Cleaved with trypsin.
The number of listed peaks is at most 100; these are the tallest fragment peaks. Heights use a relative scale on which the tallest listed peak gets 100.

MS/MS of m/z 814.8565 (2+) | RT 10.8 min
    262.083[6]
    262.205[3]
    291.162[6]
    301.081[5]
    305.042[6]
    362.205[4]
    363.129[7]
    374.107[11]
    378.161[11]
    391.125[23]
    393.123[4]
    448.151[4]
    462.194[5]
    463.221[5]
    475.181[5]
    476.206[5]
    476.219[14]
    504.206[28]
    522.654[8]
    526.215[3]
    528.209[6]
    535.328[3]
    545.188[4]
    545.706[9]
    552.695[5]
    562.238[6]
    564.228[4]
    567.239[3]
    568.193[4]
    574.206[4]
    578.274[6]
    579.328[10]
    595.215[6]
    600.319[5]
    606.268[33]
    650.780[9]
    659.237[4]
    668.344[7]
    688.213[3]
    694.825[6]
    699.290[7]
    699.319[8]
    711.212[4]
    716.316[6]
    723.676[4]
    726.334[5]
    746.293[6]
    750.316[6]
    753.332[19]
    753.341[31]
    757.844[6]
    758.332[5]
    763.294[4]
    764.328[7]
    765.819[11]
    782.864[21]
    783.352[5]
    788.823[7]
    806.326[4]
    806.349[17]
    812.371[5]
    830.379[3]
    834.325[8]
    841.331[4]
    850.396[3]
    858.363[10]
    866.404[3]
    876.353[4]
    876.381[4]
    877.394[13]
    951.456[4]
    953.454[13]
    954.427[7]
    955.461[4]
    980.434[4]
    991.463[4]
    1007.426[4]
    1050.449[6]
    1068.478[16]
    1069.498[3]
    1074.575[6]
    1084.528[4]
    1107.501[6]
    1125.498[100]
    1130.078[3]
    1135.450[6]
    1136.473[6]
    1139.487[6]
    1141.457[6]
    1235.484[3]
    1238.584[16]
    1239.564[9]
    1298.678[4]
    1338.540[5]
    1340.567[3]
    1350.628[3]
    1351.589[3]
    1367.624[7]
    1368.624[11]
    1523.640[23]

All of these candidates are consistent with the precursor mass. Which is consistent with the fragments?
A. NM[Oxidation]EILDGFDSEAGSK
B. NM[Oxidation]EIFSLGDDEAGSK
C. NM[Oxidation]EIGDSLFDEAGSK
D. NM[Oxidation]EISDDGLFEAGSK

Option: C; peptide: NM[Oxidation]EIGDSLFDEAGSK.

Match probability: 0.99
Ion assignments:
| m/z | ion |
|---|---|
| 262.083 | b2 |
| 291.162 | y3 |
| 362.205 | y4 |
| 363.129 | a3 |
| 374.107 | b3-NH3 |
| 391.125 | b3 |
| 504.206 | b4 |
| 606.268 | y6 |
| 659.237 | b6-NH3 |
| 699.290 | b7-CH4SO |
| 753.341 | y7 |
| 757.844 | y14++ |
| 763.294 | b7 |
| 806.349 | precursor-NH3++ |
| 812.371 | b8-CH4SO |
| 858.363 | b8-H2O |
| 866.404 | y8 |
| 876.381 | b8 |
| 953.454 | y9 |
| 1050.449 | y10-H2O |
| 1068.478 | y10 |
| 1107.501 | y11-H2O |
| 1125.498 | y11 |
| 1238.584 | y12 |
| 1338.540 | b12 |
| 1367.624 | y13 |
| 1368.624 | y13 13C |